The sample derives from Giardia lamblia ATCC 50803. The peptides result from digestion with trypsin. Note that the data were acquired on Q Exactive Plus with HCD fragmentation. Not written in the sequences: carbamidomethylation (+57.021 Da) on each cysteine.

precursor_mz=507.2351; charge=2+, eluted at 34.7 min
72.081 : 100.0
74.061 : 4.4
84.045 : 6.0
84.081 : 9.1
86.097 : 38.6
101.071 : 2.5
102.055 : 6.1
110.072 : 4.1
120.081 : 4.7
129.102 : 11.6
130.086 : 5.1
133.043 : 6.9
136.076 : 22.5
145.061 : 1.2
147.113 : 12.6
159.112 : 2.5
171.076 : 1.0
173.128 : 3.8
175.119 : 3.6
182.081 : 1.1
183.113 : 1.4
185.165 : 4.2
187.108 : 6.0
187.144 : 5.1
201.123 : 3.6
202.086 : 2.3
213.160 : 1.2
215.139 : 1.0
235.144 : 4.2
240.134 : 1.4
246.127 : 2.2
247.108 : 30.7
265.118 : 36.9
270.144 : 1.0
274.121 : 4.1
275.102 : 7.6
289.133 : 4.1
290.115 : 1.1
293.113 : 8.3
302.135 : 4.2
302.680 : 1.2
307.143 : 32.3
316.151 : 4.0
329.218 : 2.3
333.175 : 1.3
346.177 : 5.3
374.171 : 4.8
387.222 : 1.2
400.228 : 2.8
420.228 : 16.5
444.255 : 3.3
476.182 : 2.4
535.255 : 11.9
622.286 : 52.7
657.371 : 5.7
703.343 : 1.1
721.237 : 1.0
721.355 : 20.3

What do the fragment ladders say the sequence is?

The neutral mass of the precursor (m/z 507.2351, 2+) is 1012.456 Da.

y ions read from the C-terminal end; the starting point is water plus a proton (19.018):
y1 147.113: +128.095 = K
y2 307.143: +160.030 = C(+57.02)
y3 420.228: +113.085 = L/I
y4 535.255: +115.027 = D
y5 622.286: +87.031 = S
y6 721.355: +99.069 = V
Last y -> MH+ (whole peptide): 292.11 = possibly E + Y (order not shown)

Partial sequence: [292.11]VSDLCK. L is written for L/I.

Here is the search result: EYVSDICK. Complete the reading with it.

The gap of 292.11 is EY, calculated 292.106.
Total: 1012.454 Da calculated, 1012.456 Da from the precursor.

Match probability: 99%
Peak annotations: y1 at 147.113, y2 at 307.143, y3 at 420.228, y4 at 535.255, y5 at 622.286, y6 at 721.355, b2 at 293.113, y1-H2O at 129.102, y1-NH3 at 130.086, y2-H2O at 289.133, y2-NH3 at 290.115, y6-H2O at 703.343, b2-H2O at 275.102, b3-H2O at 374.171, a1 at 102.055, a2 at 265.118, internal-VS-CO at 159.112, internal-VS at 187.108, internal-IC-CO at 246.127, internal-IC at 274.121, internal-VSD at 302.135, internal-SDI at 316.151, internal-SDIC at 476.182, imm(V) at 72.081, imm(E-H2O) at 84.045, imm(K-NH3) at 84.081, imm(L/I) at 86.097, imm(C(cam)) at 133.043, imm(Y) at 136.076